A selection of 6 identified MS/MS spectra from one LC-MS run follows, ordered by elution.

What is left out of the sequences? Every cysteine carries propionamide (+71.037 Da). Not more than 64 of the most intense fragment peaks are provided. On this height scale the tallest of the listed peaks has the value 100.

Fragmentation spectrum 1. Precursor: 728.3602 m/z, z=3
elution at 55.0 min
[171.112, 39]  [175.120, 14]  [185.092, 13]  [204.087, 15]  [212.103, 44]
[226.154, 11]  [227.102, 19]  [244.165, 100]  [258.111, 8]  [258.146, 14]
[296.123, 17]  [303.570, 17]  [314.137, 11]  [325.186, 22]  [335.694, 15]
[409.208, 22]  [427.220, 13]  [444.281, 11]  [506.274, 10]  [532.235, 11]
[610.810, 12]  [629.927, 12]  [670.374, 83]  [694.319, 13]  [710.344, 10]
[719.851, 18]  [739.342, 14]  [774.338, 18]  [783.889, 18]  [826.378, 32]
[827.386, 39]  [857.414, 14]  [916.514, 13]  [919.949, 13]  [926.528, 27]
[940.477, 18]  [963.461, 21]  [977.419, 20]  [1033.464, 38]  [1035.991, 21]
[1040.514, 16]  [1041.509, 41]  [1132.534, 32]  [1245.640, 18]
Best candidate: LGSSGSQPHSEAEFVPESIPK (90%)
Intensity explained: 37%; Backbone bonds with an ion: 9 of 20; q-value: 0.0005; Protein's organism: Bos taurus; Order not shown by the fragments: L1-G2, G5-Q7, P8-S10, E11-E13, F14-V15, P16-E17, S18-I19, P20-K21
Fragment annotation:
  171.112 b2
  226.154 y2-H2O
  244.165 y2
  258.146 b3
  335.694 y6++
  427.220 int(PESI)
  444.281 y4
  670.374 y6
  783.889 y14++
  916.514 y8
  919.949 y17++
  963.461 y18++
  1245.640 y11

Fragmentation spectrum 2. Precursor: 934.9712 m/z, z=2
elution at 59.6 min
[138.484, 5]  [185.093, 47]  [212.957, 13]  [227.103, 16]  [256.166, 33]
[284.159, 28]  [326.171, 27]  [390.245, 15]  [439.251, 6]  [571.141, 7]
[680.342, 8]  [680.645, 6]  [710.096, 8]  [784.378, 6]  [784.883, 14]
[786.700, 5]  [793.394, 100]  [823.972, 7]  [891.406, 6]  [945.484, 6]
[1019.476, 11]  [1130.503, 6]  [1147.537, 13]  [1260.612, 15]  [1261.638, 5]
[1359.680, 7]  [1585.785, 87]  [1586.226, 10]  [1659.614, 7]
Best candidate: [Acetyl]-AAVPEVLQQQEEDRSK (99%)
Intensity explained: 85%; Backbone bonds with an ion: 8 of 15; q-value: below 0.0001; Protein's organism: Bos taurus; Order not shown by the fragments: A1-A2, P4-E5, Q10-D13, R14-K16
Fragment annotation:
  185.093 b2
  227.103 int(PE)
  256.166 a3
  284.159 b3
  326.171 int(VPE)
  390.245 y3
  439.251 int(PEVL)
  680.342 y11++
  784.378 y13-H2O++
  784.883 y13-NH3++
  793.394 y13++
  891.406 y7
  1019.476 y8
  1130.503 y9-NH3
  1147.537 y9
  1260.612 y10
  1359.680 y11
  1585.785 y13

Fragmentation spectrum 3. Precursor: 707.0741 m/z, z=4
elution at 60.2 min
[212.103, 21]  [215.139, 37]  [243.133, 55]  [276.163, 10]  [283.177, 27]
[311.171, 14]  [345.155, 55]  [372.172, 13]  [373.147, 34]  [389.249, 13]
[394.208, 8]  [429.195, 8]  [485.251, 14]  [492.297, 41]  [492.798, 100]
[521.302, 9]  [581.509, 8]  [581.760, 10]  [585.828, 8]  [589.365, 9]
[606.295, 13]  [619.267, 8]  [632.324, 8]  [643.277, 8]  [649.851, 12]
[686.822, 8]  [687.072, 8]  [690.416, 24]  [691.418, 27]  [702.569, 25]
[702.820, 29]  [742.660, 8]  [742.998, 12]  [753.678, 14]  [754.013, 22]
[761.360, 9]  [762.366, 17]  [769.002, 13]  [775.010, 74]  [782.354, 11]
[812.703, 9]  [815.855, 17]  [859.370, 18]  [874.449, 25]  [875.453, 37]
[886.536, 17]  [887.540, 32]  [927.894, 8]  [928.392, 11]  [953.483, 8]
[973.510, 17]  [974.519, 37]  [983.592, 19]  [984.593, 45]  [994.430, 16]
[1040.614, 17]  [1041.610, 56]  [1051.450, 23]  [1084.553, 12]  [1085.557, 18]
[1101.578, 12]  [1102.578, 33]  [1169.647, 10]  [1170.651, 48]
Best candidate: QGGFLPGGGSLHSPM[Oxidation]TPHGPDANCFEK (90%)
Intensity explained: 28%; Backbone bonds with an ion: 10 of 26; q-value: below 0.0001; Protein's organism: Bos taurus; Order not shown by the fragments: Q1-F4, G7-L11, P14-T16, P17-H18, P20-D21, A22-K27
Fragment annotation:
  212.103 int(PGG)
  372.172 b4-H2O
  373.147 b4-NH3
  429.195 y11+++
  485.251 b5-H2O
  643.277 y11++
  702.569 precursor-H2O++++
  702.820 precursor-NH3++++
  742.660 y21+++
  742.998 y21+++ iso1
  762.366 b16-NH3++
  775.010 y22+++
  782.354 y6
  812.703 y23+++
  815.855 y14++
  859.370 y15++
  927.894 y16++
  928.392 y16++ iso1
  953.483 b11-H2O
  994.430 y8
  1051.450 y9
Probable second peptide in the scan: LEEGPPVTTVLTR [z=2] - b2 243.133, y3 389.249, y5 589.365, y6 690.416, y8 886.536, y9 983.592, y10 1040.614, y11 1169.647

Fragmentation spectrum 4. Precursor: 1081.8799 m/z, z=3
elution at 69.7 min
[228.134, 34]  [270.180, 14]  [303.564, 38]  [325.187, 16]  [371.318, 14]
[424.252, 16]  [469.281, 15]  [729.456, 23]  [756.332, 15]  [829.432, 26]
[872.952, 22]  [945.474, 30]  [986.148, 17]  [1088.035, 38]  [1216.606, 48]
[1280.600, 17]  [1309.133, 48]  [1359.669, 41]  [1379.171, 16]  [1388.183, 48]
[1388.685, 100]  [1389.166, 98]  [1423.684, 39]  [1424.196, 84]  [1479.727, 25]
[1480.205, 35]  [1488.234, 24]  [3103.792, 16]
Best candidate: GLVQAGTGQGSLSQAGSSPTQDRDTDVLSAALR (90%)
Intensity explained: 59%; Backbone bonds with an ion: 10 of 32; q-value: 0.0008; Protein's organism: Bos taurus; Order not shown by the fragments: G1-V3, G8-Q9, G10-L12, S13-S17, P19-D26, V27-R33
Fragment annotation:
  270.180 b3
  469.281 b5
  729.456 y7
  829.432 y15++
  872.952 y16++
  1088.035 y21++
  1216.606 y24++
  1309.133 y26++
  1359.669 y27++
  1379.171 y28-H2O++
  1388.183 y28++
  1388.685 y28++ iso1
  1423.684 y29++
  1424.196 y29++ iso1

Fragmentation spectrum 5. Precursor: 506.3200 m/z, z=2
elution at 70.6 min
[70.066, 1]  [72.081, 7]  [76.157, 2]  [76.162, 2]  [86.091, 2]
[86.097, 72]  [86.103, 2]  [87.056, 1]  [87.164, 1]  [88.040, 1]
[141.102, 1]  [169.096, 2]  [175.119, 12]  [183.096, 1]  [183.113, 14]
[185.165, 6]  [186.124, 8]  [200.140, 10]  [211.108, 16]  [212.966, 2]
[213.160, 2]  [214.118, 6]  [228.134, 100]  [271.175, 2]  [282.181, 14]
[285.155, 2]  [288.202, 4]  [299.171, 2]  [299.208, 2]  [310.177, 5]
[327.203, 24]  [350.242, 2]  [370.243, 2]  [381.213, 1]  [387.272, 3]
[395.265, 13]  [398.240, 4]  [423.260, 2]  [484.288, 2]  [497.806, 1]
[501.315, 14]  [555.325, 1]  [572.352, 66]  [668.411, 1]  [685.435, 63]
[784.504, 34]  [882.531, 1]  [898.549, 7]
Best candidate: LNVLANVIR (99%)
Intensity explained: 89%; Backbone bonds with an ion: 8 of 8; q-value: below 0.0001; Order not shown by the fragments: none
Fragment annotation:
  72.081 V immonium
  86.097 L/I immonium
  87.056 N immonium
  175.119 y1
  185.165 int(VL-CO)
  186.124 int(NV-CO)
  200.140 a2
  211.108 b2-NH3
  213.160 int(VL)
  214.118 int(NV)
  228.134 b2
  271.175 y2-NH3
  285.155 int(ANV)
  288.202 y2
  299.171 int(LAN)
  299.208 a3
  310.177 b3-NH3
  327.203 b3
  370.243 y3-NH3
  387.272 y3
  398.240 int(NVLA)
  423.260 b4-NH3
  484.288 y4-NH3
  497.806 precursor-NH3++
  501.315 y4
  555.325 y5-NH3
  572.352 y5
  668.411 y6-NH3
  685.435 y6
  784.504 y7
  898.549 y8

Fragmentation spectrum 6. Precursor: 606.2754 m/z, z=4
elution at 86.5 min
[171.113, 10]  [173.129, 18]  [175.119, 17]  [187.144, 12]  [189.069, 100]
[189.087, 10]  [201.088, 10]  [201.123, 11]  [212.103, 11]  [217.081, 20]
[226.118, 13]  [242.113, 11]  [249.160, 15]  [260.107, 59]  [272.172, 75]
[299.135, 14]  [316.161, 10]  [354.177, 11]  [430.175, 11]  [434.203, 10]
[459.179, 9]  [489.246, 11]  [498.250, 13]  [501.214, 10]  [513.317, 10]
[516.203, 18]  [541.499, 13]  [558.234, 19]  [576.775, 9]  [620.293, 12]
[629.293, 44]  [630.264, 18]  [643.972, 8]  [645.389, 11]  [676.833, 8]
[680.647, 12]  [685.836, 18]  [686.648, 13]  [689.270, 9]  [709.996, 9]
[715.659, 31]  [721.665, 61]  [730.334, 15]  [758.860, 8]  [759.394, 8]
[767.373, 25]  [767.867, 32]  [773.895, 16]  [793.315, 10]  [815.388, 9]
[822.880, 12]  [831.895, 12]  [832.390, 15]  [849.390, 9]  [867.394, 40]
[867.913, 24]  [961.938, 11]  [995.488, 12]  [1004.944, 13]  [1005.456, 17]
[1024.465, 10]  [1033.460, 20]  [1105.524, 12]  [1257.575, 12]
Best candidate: MGAPGSGMAEYLFDKHTLGHSES (99%)
Intensity explained: 64%; Backbone bonds with an ion: 17 of 22; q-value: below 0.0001; Order not shown by the fragments: M1-G2, F13-D14, H20-S23
Fragment annotation:
  171.113 int(LG)
  189.069 b2
  201.088 int(AE)
  217.081 y2-H2O
  226.118 int(GAP)
  242.113 int(PGS)
  260.107 b3
  299.135 int(PGSG)
  430.175 int(PGSGM)
  434.203 y8++
  459.179 y4
  489.246 y9-H2O++
  498.250 y9++
  501.214 b6
  516.203 y5
  541.499 y20++++
  558.234 b7
  620.293 y11-H2O++
  629.293 y6
  676.833 y12-H2O++
  685.836 y12++
  689.270 b8
  721.665 y20+++
  730.334 y7
  758.860 y13-NH3++
  767.373 y13++
  767.867 y13++ iso1
  822.880 y14-H2O++
  831.895 y14++
  832.390 y14++ iso1
  849.390 y8-H2O
  867.394 y8
  995.488 y9
  1004.944 y18++
  1024.465 y19-H2O++
  1033.460 y19++
  1257.575 y11

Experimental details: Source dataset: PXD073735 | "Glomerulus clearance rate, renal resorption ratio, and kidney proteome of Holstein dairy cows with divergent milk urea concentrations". The sample derives from Bos taurus. Proteolysis: trypsin. Data acquired on Q Exactive HF.